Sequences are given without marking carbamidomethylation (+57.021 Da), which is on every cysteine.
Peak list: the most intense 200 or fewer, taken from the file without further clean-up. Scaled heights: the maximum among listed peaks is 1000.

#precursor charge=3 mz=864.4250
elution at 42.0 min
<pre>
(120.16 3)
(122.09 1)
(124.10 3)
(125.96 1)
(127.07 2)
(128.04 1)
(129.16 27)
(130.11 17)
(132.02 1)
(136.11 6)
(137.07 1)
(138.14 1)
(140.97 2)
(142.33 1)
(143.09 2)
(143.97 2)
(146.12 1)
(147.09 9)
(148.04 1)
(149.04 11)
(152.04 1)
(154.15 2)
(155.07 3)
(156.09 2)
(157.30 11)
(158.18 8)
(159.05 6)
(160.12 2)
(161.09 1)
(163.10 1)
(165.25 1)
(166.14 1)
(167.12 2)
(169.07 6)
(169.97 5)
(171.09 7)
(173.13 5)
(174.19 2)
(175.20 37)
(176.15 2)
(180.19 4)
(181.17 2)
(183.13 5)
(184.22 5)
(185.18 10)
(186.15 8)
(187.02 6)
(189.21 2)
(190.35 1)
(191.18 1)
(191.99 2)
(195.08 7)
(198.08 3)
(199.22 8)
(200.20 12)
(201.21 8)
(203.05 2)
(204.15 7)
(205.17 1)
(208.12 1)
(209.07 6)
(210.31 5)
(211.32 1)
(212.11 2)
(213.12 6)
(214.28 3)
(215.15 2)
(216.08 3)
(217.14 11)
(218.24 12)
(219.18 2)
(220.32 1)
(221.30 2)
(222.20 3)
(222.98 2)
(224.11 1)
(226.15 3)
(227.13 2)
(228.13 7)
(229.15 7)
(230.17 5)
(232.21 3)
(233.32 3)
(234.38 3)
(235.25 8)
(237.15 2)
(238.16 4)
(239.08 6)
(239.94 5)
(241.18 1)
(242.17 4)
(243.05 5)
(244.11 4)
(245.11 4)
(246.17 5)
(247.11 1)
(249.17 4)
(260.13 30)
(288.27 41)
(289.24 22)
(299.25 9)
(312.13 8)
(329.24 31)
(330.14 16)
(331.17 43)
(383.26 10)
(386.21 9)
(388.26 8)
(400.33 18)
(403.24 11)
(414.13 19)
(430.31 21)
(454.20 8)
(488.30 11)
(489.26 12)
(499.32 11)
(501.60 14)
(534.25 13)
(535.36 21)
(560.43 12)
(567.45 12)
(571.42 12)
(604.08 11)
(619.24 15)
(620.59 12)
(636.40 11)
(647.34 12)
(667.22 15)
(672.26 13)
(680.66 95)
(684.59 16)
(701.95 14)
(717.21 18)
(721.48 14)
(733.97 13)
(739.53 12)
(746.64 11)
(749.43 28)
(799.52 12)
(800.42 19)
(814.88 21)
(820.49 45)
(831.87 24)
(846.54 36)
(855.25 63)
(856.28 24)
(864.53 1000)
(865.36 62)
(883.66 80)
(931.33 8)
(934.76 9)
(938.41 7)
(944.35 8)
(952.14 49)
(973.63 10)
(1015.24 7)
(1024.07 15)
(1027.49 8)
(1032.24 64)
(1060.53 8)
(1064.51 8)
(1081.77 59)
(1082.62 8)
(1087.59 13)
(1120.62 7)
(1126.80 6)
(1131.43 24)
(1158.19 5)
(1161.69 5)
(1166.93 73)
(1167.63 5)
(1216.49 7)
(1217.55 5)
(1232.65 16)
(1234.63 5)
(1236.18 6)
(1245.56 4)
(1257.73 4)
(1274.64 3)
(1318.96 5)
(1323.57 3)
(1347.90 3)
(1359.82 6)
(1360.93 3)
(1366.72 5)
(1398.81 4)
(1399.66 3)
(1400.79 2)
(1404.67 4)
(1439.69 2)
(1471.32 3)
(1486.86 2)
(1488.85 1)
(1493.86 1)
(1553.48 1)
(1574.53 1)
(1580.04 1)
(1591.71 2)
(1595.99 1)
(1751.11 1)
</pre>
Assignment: MQAVVCHGPHDYRLEEVAVPQR (secure, 99%)
Formula: C111H175N35O33S2
Theoretical neutral mass: 2590.2533 Da
Mass error: -0.0 ppm
Intensity explained: 24%
Cleavages seen: 11 of 21
Source protein: Erythritol/L-threitol dehydrogenase (eltD, A0QXD8)
Protein positions: 9-30
Organism: Mycolicibacterium smegmatis
Order not fixed by the main ion series: M1-Q2, P9-D11, Y12-A18, P20-Q21
Assigned peaks: 136.11 (Y immonium), 175.20 (y1+), 232.21 (a2+), 242.17 (b2-H2O+), 260.13 (b2+), 331.17 (b3+), 383.26 (y3-NH3+), 400.33 (y3+), 430.31 (b4+), 454.20 (y11+++), 499.32 (y4+), 680.66 (y11++), 721.48 (y18+++), 855.25 (y14++), 883.66 (y15++), 952.14 (y16++), 1032.24 (y17++), 1081.77 (y18++), 1087.59 (b19-H2O++), 1131.43 (y19++), 1166.93 (y20++), 1232.65 (b11+), 1359.82 (y11+), 1360.93 (y11+ isotope)

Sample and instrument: Derived from Mycolicibacterium smegmatis. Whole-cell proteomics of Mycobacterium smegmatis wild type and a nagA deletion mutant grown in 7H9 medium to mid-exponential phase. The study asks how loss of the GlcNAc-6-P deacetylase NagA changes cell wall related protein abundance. Conditions of this sample: material: whole cells; medium: Middlebrook 7H9; time: mid-exponential phase (OD600 0.8); genotype: wild type. For digestion, trypsin was used. What were the spectra measured on? Orbitrap Fusion. Fragment m/z values are accurate only to about 0.5.